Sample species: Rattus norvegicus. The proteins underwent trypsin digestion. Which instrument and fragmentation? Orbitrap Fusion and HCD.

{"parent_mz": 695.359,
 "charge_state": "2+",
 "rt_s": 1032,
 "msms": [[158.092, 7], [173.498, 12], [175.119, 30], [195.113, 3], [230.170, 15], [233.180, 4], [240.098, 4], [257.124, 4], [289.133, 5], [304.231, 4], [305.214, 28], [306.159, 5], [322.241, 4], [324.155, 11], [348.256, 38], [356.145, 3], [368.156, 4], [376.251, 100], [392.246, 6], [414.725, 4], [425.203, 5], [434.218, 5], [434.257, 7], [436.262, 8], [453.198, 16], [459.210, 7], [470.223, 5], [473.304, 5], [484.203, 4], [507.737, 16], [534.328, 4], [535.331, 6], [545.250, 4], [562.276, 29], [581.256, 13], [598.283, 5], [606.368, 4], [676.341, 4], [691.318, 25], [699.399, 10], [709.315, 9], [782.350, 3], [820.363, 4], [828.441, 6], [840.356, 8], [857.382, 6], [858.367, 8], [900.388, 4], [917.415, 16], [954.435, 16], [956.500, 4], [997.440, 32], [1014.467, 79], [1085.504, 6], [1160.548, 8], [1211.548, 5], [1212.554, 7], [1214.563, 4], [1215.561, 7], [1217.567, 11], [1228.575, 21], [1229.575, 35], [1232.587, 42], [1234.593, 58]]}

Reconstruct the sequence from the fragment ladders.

Precursor at m/z 695.359 and 2+, hence neutral mass 1388.703 Da.

Here is the y series, read from the C-terminus and starting from water plus a proton (19.018):
y1 175.119: +156.101 = R
y2 306.159: +131.040 = M
y3 434.218: +128.059 = Q
y4 562.276: +128.058 = Q
y5 691.318: +129.042 = E
y6 820.363: +129.045 = E
y7 917.415: +97.052 = P
y8 1014.467: +97.052 = P
From the last y ion up to MH+: 375.24 = A with the terminal +304.21

b series, read from the N-terminus, starting from a proton (1.007):
b1 376.251: +375.244 = A with the terminal +304.21
b2 473.304: +97.053 = P
b4 699.399: +226.095 = a gap that fits E + P (order open)
b5 828.441: +129.042 = E
b6 956.500: +128.059 = Q
Delta (MH+ - H2O - last b): 415.20 = a gap (residues unknown)

The spectrum is assigned to [TMTpro]-APPEEQQMR, calculated mass 1388.704 Da.

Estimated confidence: confident
Assigned peaks: 376.25: b1, 1014.47: y8, 348.26: a1, 997.44: y8-NH3, 175.12: y1, 562.28: y4, 305.21: tag ion, 691.32: y5, 453.20: internal PPEE, 507.74: y8 2+, 917.42: y7, 581.26: internal PPEEQ, 324.16: internal PPE, 699.40: b4, 709.32: internal PPEEQQ, 459.21: y7 2+, 158.09: y1-NH3, 828.44: b5, 434.22: y3, 289.13: y2-NH3, 473.30: b2, 306.16: y2, 545.25: y4-NH3, 900.39: y7-NH3, 257.12: internal QQ, 820.36: y6, 484.20: internal PEEQ, 956.50: b6, 195.11: internal PP, 356.15: internal PEE